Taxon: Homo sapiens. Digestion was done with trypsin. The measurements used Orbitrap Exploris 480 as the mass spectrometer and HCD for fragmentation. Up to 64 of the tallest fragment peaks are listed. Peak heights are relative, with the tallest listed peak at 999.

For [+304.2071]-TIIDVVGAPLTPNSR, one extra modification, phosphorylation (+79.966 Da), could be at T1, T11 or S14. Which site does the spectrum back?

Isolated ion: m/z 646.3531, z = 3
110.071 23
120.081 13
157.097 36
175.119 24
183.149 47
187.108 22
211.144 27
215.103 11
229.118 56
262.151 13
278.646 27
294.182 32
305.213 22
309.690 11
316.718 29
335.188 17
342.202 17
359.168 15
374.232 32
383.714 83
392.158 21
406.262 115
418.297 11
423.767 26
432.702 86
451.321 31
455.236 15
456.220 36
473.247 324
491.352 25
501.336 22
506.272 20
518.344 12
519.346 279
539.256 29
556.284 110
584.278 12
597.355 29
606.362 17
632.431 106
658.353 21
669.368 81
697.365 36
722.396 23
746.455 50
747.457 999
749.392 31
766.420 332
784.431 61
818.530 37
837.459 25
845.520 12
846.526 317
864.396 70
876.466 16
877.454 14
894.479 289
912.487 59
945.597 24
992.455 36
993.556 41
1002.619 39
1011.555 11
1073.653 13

Compatible with y2 at 262.151 and y4 at 473.247: T11. Not compatible: S14. With the modification on T11 there is a fit to b2 at 519.346, b4 at 747.457 and b5 at 846.526; with it on T1 there is not. The modification lies on T11, hence [+304.2071]-TIIDVVGAPLT[+79.9663]PNSR.

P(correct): 99%
Labelled peaks:
747.457 b4
766.420 y7-H3PO4
473.247 y4
846.526 b5
894.479 y9-H3PO4
519.346 b2
406.262 b1
556.284 y5-H3PO4
632.431 b3
432.702 y7 2+
383.714 y7-H3PO4 2+
669.368 y6-H3PO4
864.396 y7
229.118 internal-ID
183.149 internal-PL-CO
993.556 y10-H3PO4
1002.619 b7
818.530 a5
992.455 y9
456.220 y4-NH3
157.097 internal-VG
278.646 y5-H3PO4 2+
211.144 internal-PL
837.459 y8-H3PO4
491.352 a2
175.119 y1
945.597 b6
305.213 tag ion
501.336 b2-H2O
187.108 internal-DV-CO
392.158 internal-PLT[+79.9663]
342.202 internal-IID
335.188 y6-H3PO4 2+
455.236 y4-H2O
359.168 y3-NH3
262.151 y2
1073.653 b8
215.103 internal-DV